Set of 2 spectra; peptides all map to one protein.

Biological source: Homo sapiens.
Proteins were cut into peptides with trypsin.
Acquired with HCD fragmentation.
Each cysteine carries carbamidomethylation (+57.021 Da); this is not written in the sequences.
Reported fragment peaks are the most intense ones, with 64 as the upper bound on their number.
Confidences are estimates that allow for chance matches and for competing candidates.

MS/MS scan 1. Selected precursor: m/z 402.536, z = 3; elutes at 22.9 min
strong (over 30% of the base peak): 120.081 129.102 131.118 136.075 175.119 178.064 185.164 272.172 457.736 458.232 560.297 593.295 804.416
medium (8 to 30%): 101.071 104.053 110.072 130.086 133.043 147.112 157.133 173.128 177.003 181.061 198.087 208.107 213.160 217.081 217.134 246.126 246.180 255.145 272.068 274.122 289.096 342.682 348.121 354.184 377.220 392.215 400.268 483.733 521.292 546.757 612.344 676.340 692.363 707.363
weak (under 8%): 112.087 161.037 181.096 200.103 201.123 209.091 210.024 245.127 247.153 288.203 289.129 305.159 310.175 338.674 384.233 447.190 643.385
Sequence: LCQPFCKPR
Reliability: secure
Peak annotations: {"175.12": "y1", "272.17": "y2", "400.27": "y3", "560.30": "y4", "707.36": "y5", "354.18": "y5 2+", "804.42": "y6", "546.76": "y8 2+", "274.12": "b2", "255.15": "y2-NH3", "458.23": "y7-NH3 2+", "246.13": "a2", "101.07": "Q immonium", "112.09": "R-NH3 immonium", "120.08": "F immonium", "133.04": "C(cam) immonium"}

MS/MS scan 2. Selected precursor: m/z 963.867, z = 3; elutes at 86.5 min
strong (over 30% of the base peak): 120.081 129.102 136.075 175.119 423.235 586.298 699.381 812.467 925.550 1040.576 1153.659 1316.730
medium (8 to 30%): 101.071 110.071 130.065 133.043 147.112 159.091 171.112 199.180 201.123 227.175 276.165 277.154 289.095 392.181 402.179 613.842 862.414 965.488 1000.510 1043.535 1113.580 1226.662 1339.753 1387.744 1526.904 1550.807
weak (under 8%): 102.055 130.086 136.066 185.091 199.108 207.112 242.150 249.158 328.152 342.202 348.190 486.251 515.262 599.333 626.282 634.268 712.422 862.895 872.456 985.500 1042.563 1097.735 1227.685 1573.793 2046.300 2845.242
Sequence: IKDLELCQILLYAYLDILLYFTR
Reliability: secure
Peak annotations: {"175.12": "y1", "276.17": "y2", "423.24": "y3", "586.30": "y4", "699.38": "y5", "812.47": "y6", "925.55": "y7", "1040.58": "y8", "1153.66": "y9", "1316.73": "y10", "1387.74": "y11", "1550.81": "y12", "599.33": "b5", "712.42": "b6", "872.46": "b7", "1000.51": "b8", "1113.58": "b9", "1226.66": "b10", "613.84": "b10 2+", "1339.75": "b11", "199.18": "internal IL-CO", "227.18": "internal IL", "242.15": "internal QI", "249.16": "internal LY-CO", "277.15": "internal LY", "289.10": "internal CQ", "342.20": "internal LDI", "348.19": "internal LYA", "392.18": "internal YLD", "402.18": "internal LCQ", "486.25": "internal KDLE", "515.26": "internal LCQI", "101.07": "Q immonium", "102.06": "E immonium", "120.08": "F immonium", "133.04": "C(cam) immonium", "136.08": "Y immonium"}

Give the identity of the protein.
Ubiquitin conjugation factor E4 A (UBE4A, Q14139).

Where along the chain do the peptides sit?
IKDLELCQILLYAYLDILLYFTR (280-302), LCQPFCKPR (445-453).

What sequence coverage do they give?
That is 32 of 1066 residues, so 3%.